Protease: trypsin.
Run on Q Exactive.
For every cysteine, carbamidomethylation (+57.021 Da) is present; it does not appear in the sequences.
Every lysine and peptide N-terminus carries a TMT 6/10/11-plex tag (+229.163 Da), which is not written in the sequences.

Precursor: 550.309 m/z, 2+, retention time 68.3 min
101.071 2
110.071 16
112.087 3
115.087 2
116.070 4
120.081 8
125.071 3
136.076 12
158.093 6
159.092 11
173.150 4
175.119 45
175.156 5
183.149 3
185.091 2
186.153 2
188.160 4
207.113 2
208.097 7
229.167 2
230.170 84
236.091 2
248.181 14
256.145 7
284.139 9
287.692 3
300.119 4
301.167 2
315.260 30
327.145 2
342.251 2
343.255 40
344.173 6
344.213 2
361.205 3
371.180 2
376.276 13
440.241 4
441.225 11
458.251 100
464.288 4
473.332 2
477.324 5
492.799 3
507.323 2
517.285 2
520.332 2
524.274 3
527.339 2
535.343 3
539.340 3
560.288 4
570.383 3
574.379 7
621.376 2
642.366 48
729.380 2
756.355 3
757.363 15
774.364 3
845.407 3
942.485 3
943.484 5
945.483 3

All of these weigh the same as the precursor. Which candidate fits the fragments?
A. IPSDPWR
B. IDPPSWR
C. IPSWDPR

IPSDPWR, candidate A. b and y ion matches: 6 for A, 4 for B and 4 for C.

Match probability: 95%
Assignments:
112.087  immonium R-NH3
158.093  y1-NH3+
159.092  immonium W
175.119  y1+
185.091  internal PS
230.170  cleaved tag
256.145  internal PW-CO
284.139  internal PW
300.119  internal PSD
315.260  a1+
343.255  b1+
344.173  y2-NH3+
440.241  y3-H2O+
441.225  y3-NH3+
458.251  y3+
527.339  b3+
642.366  b4+
757.363  y6+